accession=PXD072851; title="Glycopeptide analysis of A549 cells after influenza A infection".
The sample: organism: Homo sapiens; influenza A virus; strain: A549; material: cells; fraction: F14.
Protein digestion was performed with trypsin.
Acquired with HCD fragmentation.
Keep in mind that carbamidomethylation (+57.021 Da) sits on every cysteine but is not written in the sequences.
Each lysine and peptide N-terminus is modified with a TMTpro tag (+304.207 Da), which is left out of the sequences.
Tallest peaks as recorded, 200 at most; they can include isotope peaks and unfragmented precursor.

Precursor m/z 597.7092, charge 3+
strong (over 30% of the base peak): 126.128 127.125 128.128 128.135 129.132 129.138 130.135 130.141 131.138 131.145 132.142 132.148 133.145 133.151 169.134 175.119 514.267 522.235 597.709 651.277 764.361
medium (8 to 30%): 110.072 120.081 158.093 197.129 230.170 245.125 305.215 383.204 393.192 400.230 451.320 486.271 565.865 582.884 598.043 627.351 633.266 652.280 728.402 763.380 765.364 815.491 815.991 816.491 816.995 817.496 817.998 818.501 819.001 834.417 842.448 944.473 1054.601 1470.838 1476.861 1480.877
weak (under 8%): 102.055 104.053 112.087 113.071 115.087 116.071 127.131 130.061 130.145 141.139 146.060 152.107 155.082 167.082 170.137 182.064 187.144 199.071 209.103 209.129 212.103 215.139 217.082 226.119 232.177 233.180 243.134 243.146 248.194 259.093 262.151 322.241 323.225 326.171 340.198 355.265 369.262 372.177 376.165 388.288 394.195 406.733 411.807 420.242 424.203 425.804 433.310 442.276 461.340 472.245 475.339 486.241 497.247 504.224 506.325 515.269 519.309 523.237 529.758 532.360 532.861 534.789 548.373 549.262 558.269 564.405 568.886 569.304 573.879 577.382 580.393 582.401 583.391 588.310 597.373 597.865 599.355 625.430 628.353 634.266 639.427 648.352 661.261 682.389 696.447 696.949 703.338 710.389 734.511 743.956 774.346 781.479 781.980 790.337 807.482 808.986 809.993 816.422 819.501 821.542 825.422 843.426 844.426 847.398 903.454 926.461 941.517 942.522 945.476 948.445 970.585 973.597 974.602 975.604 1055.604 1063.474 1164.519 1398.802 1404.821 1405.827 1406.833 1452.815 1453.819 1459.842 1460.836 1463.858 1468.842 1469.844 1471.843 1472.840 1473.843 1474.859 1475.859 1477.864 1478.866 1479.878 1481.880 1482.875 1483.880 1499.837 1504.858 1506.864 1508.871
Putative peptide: KLVNTINPGAR [very high, 99%]
Monoisotopic mass: 1790.1023 Da; Intensity explained: 56%; Taxon: Homo sapiens
Assigned peaks: 112.087 immonium R-NH3; 126.128 tag reporter; 127.125 tag reporter; 127.131 tag reporter; 128.128 tag reporter; 128.135 tag reporter; 129.132 tag reporter; 129.138 tag reporter; 130.135 tag reporter; 130.141 tag reporter; 130.145 tag reporter; 131.138 tag reporter; 131.145 tag reporter; 132.142 tag reporter; 132.148 tag reporter; 133.145 tag reporter; 133.151 tag reporter; 158.093 y1-NH3; 175.119 y1; 226.119 int. PGA; 305.215 tag ion; 369.262 b1(2+); 383.204 y4-NH3; 400.230 y4; 425.804 b2(2+); 475.339 b3(2+); 497.247 y5-NH3; 532.360 b4(2+); 532.861 b4(2+) 13C; 573.879 b5-H2O(2+); 582.884 b5(2+); 583.391 b5(2+) 13C; 597.709 parent(3+); 598.043 parent(3+) 13C; 627.351 y6; 628.353 y6 13C; 639.427 b6(2+); 696.447 b7(2+); 696.949 b7(2+) 13C; 710.389 y7-H2O; 728.402 y7; 825.422 y8-NH3; 842.448 y8; 941.517 y9; 942.522 y9 13C; 1054.601 y10; 1055.604 y10 13C